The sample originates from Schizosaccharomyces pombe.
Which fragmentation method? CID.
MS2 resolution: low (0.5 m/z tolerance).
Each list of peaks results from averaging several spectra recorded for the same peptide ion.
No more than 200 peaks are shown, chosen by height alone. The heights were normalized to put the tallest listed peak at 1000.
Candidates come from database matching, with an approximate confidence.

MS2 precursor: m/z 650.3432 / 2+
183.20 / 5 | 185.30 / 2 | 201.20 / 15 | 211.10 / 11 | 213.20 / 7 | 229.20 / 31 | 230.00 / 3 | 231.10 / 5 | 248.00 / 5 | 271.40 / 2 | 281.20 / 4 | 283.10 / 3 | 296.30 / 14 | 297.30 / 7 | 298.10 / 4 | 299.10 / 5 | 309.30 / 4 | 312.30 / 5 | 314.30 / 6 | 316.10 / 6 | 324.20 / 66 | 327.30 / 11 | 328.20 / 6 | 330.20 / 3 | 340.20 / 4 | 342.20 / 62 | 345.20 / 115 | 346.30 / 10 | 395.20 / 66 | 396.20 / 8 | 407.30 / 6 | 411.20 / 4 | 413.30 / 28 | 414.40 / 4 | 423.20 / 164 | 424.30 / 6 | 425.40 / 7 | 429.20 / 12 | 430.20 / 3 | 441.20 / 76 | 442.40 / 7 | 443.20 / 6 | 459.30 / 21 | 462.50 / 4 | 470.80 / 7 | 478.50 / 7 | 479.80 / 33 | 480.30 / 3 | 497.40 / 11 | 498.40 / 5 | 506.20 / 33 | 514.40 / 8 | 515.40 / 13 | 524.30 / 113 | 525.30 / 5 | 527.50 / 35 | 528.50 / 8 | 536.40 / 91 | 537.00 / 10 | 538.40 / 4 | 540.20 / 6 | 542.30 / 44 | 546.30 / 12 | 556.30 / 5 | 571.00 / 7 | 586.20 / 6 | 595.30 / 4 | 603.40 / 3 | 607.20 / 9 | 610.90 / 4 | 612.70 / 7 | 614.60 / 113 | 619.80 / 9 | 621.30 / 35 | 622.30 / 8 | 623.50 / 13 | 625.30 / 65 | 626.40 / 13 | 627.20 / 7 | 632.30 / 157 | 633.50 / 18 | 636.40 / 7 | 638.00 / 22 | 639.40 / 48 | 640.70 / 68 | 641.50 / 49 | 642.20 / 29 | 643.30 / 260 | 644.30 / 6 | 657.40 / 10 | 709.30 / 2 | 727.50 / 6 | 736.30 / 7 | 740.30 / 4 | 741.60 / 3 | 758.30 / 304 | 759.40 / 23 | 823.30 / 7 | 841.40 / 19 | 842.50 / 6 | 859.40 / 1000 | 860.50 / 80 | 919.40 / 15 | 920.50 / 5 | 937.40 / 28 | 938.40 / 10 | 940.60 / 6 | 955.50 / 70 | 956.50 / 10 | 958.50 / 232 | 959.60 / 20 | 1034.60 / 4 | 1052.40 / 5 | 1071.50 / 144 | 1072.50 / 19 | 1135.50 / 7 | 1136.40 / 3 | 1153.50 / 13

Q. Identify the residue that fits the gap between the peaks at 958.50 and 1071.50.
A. The step is 113.00; leucine or isoleucine (L/I) has residue mass 113.08 and matches it.

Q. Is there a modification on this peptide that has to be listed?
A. No modifications to list.

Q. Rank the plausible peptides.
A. EVLVTDPSNPTK (confidence 0.99)

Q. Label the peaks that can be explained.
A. 229.20 -> b(2), 324.20 -> b(3)-H2O, 342.20 -> b(3), 345.20 -> y(3), 413.30 -> a(4), 423.20 -> b(4)-H2O, 424.30 -> b(4)-H2O 13C, 459.30 -> y(4), 479.80 -> y(9)^2+, 524.30 -> b(5)-H2O, 525.30 -> b(5)-H2O 13C, 536.40 -> y(10)^2+, 542.30 -> b(5), 625.30 -> y(6)-H2O, 626.40 -> y(6)-H2O 13C, 639.40 -> b(6)-H2O, 643.30 -> y(6), 644.30 -> y(6) 13C, 758.30 -> y(7), 759.40 -> y(7) 13C, 859.40 -> y(8), 860.50 -> y(8) 13C, 937.40 -> b(9)-H2O, 955.50 -> b(9), 956.50 -> b(9) 13C, 958.50 -> y(9), 959.60 -> y(9) 13C, 1071.50 -> y(10), 1072.50 -> y(10) 13C

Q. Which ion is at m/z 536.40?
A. For m/z 536.40, the assignment is y(10)^2+: the last 10 residues (LVTDPSNPTK), charge 2+.